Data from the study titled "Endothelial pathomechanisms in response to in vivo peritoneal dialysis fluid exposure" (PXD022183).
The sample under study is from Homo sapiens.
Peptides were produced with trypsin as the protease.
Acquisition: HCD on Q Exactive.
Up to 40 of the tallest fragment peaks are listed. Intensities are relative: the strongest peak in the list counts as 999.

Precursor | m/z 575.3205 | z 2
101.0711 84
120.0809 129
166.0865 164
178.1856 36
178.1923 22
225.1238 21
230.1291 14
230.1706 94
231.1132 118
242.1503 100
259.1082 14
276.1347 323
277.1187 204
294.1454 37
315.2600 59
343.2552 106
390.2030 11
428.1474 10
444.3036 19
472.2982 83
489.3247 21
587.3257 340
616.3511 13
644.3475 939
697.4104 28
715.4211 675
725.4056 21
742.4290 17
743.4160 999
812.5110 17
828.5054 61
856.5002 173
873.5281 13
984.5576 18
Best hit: [TMT6plex]-IEDGVLQF
Assignment confidence: 99%
Alternative assignments: none in contention
Modifications: a TMT 6/10/11-plex tag on the N-terminus
Error: -1.4 ppm
Intensity explained: 93%
Bond coverage: 7 of 7
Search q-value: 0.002
Neutral mass: 1148.626 Da
Specificity: one end was not made by the enzyme
Ion assignments:
101.0711 84 immonium Q
120.0809 129 immonium F
166.0865 164 y1
178.1856 36 ?
178.1923 22 ?
225.1238 21 ?
230.1291 14 ?
230.1706 94 cleaved tag
231.1132 118 ?
242.1503 100 int(LQ)
259.1082 14 ?
276.1347 323 y2-H2O
277.1187 204 y2-NH3
294.1454 37 y2
315.2600 59 a1
343.2552 106 b1
390.2030 11 y3-NH3
428.1474 10 ?
444.3036 19 a2
472.2982 83 b2
489.3247 21 ?
587.3257 340 b3
616.3511 13 a4
644.3475 939 b4
697.4104 28 ?
715.4211 675 a5
725.4056 21 b5-H2O
742.4290 17 ?
743.4160 999 b5
812.5110 17 ?
828.5054 61 a6
856.5002 173 b6
873.5281 13 ?
984.5576 18 b7